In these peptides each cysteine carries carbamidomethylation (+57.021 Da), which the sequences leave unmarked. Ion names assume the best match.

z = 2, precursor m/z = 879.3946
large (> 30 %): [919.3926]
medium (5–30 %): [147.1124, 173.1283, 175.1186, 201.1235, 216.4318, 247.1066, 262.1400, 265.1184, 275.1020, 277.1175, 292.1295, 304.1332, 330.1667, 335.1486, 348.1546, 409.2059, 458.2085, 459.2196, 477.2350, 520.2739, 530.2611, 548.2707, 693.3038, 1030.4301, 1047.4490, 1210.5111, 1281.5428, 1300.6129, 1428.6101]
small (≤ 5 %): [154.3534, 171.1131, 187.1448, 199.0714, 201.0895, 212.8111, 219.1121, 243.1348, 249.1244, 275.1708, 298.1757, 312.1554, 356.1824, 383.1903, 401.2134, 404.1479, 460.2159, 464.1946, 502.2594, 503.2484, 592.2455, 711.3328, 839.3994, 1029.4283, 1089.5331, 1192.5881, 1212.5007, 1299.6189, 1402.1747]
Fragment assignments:
ion	m/z
y1+ +R	175.1186
y2+ +C	335.1486
y3+ +E	464.1946
y4+ +Q	592.2455
y5+ +T	693.3038
y7+ +PE	919.3926
y8+ +Q	1047.4490
y9+ +Y	1210.5111
y10+ +A	1281.5428
y11+ +F	1428.6101
b2+ +SL	201.1235
b3+ +E	330.1667
b4+ +F	477.2350
b5+ +A	548.2707
b6+ +Y	711.3328
b7+ +Q	839.3994
y8-H2O+	1029.4283
y8-NH3+	1030.4301
b3-H2O+	312.1554
b4-H2O+	459.2196
b5-H2O+	530.2611
a2+	173.1283
a5+	520.2739
int(FA)	219.1121
int(LE)	243.1348
int(EF-CO)	249.1244
int(EF)	277.1175
int(YQ)	292.1295
int(EFA)	348.1546
int(AYQP)	460.2159
First choice: SLEFAYQPETQECR
Confidence: 99%
Mods: only the fixed ones; Molecular formula: C75H112N20O27S; Share of listed intensity explained: 69%; Bond coverage: 11 of 13; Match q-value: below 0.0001; Protein: FRAS1-related extracellular matrix protein 2 (FREM2, F1MFH3); Location: 204-217

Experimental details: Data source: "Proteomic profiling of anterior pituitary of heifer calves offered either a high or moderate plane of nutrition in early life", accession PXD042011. The specimen is from Bos taurus. Sample details: material: anterior pituitary; treatment: high plane of nutrition; time: 21 weeks of age. Proteins were cut into peptides with trypsin. The instrument was Q Exactive HF, and the fragmentation method was HCD.